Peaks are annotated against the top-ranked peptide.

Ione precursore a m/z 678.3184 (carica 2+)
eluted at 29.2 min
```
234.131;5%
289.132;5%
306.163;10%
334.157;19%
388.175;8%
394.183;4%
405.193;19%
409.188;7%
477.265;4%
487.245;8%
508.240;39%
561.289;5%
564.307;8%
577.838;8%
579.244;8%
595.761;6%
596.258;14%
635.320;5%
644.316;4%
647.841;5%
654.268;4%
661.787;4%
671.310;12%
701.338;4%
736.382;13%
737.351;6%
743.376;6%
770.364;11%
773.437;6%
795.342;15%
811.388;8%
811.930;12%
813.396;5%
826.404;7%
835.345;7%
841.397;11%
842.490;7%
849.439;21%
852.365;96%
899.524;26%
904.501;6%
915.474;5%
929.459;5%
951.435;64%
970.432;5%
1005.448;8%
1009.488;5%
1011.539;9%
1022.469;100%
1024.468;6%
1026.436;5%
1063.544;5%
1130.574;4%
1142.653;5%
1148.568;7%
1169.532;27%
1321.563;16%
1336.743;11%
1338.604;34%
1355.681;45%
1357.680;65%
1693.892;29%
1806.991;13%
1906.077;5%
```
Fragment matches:
y7: 795.342
y8 +G: 852.365
y9 +V: 951.435
y10 +A: 1022.469
y11 +F: 1169.532
b2 +WF: 334.157
b3 +A: 405.193
b5 +VG: 561.289
y8-NH3: 835.345
y10-NH3: 1005.448
a2: 306.163
int. AAHN: 394.183
Sequence: WFAVGGAAHNYY
Reliability: very high
Next best: none in contention
Mass error: +9.4 ppm
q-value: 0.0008
Neutral mass: 1354.622 Da
Order taken from the database: G6-Y12

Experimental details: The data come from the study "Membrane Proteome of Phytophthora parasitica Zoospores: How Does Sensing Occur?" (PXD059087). The biological material was derived from Phytophthora nicotianae. The sample: material: zoospore flagella membrane fraction; time: zoospore stage; medium: V8 liquid medium, then 2% water agar for 7 days, zoospores released in water; extract: membrane-enriched (Mem-PER), SDS-PAGE gel band in-gel tryptic digest. Digest: trypsin. Which instrument? timsTOF Pro.